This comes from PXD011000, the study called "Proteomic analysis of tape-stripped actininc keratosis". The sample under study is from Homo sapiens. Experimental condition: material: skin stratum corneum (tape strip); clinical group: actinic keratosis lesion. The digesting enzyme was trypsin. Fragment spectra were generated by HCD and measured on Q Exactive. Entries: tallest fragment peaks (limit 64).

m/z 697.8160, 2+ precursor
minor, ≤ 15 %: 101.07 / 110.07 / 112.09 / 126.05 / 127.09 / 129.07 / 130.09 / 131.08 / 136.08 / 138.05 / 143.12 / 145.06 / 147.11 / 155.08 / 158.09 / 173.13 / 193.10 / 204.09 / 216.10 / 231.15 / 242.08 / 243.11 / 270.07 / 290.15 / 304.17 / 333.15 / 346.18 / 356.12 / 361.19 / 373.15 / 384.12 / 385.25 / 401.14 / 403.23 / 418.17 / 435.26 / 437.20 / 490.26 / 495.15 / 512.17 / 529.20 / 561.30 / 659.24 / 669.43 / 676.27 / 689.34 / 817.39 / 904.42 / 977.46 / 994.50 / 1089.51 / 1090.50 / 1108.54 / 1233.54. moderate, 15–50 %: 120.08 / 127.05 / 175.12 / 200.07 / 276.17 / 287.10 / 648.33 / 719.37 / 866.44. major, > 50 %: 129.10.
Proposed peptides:
1. [Carbamidomethyl]-DNNQFASASLDR (0.55)
2. D[Carbamidomethyl]NNQFASASLDR (0.10)
3. other (0.35)
The peaks do not settle the modification site.
Measured neutral mass: 1393.617 Da
Peak identities for the first candidate:
mz,ion
175.12,y1
290.15,y2
403.23,y3
490.26,y4
561.30,y5
648.33,y6
719.37,y7
866.44,y8
994.50,y9
1108.54,y10
287.10,b2
401.14,b3
529.20,b4
676.27,b5
158.09,y1-17
977.46,y9-17
270.07,b2-17
384.12,b3-17
512.17,b4-17
659.24,b5-17
145.06,a1
373.15,a3
243.11,int NQ
101.07,immonium Q
112.09,immonium R-17
120.08,immonium F